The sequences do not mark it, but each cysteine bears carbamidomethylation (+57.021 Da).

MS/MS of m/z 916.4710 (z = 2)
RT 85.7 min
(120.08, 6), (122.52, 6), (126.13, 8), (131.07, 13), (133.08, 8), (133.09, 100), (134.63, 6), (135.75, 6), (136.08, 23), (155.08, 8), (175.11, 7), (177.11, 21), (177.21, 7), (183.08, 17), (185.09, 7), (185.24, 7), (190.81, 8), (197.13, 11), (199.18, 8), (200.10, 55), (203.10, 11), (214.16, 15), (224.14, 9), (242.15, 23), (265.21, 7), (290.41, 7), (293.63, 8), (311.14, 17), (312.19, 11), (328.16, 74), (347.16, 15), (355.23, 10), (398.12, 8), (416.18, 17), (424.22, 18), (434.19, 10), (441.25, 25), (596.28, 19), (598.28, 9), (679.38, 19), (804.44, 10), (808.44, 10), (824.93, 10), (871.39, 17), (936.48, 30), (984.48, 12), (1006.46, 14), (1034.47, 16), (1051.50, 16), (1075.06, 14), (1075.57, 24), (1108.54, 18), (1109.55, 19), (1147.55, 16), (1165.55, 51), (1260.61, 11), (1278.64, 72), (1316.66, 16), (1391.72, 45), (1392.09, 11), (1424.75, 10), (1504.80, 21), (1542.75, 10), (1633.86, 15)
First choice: AQQLLLNDQERDYIL (confidence 90%)
Calculated monoisotopic mass: 1830.9476 Da
Precursor mass error: -11.0 ppm
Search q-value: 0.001
Protein: Chaperone DnaJ-domain superfamily protein (At5g22080, Q9C580)
Position in protein: 85-99
Taxon: Arabidopsis thaliana
Peptide ends: one end was not made by the enzyme
Ion assignments: 136.08: imm Y, 183.08: b2-NH3, 200.10: b2, 214.16: internal QL-CO, 242.15: internal QL, 311.14: b3-NH3, 328.16: b3, 355.23: internal QLL, 424.22: b4-NH3, 441.25: b4, 679.38: y5, 936.48: y7, 1051.50: y8, 1147.55: y9-H2O, 1165.55: y9, 1278.64: y10, 1391.72: y11, 1504.80: y12

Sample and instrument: Material from Arabidopsis thaliana was analysed. The study asks how blue light intensity reaches the Arabidopsis circadian clock, showing that CRY2 binds the clock protein PRR9 and limits its phosphorylation. Immunoprecipitation-mass spectrometry of PRR9-GFP from blue-light-exposed transgenic seedlings, in biological replicates, was used to map in vivo PRR9 phosphorylation sites. Sample conditions: genotype: PRR9:PRR9-GFP transgenic; material: seedlings; treatment: blue light 40 µmol m-2 s-1; time: 5 h blue light from ZT0 (ZT5); medium: MS medium with 3% sucrose; extract: GFP-Trap immunoprecipitation of PRR9-GFP, on-bead trypsin digest. The sample was digested using trypsin. The measurements used Orbitrap Fusion Lumos as the mass spectrometer and HCD for fragmentation.